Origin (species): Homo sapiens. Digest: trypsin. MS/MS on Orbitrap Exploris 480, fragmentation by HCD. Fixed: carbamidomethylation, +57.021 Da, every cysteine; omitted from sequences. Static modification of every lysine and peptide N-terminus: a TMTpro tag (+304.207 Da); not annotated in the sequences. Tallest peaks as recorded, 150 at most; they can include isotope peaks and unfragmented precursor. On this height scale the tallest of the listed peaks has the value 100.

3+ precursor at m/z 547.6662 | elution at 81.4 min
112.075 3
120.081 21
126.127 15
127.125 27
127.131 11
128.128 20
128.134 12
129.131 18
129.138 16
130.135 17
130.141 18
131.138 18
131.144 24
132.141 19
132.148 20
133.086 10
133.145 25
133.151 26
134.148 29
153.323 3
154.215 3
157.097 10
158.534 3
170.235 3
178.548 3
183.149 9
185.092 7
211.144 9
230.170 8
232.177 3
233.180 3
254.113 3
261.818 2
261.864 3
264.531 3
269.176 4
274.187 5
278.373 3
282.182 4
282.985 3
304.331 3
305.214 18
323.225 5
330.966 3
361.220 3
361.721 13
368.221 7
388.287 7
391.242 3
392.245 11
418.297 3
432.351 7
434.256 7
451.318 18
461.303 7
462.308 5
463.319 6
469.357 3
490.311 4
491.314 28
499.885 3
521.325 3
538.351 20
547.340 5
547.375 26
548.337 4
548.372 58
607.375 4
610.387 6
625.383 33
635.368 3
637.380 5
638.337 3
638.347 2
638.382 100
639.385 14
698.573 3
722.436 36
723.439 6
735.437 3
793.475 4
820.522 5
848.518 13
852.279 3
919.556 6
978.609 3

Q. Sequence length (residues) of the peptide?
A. Residue count: 10.

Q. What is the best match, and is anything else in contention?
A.
1. SVFPLAPSSK: 0.99

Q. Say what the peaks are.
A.
y1	451.318
y2	538.351
y3	625.383
y4	722.436
y4++	361.721
y5	793.475
b1	392.245
b2	491.314
b3	638.382
b4	735.437
b5	848.518
b6	919.556
y2-NH3	521.325
y3-H2O	607.375
a2	463.319
a3	610.387
a5	820.522
internal PS-CO	157.097
internal PL-CO	183.149
internal PS	185.092
internal PL	211.144
internal PLA	282.182
F immonium	120.081
intact tag	305.214
reporter ion	126.127
reporter ion	127.125
reporter ion	127.131
reporter ion	128.128
reporter ion	128.134
reporter ion	129.131
reporter ion	129.138
reporter ion	130.135
reporter ion	130.141
reporter ion	131.138
reporter ion	131.144
reporter ion	132.141
reporter ion	132.148
reporter ion	133.145
reporter ion	133.151
reporter ion	134.148
b3 iso1	639.385
y4 iso1	723.439

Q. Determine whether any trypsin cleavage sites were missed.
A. The peptide contains none.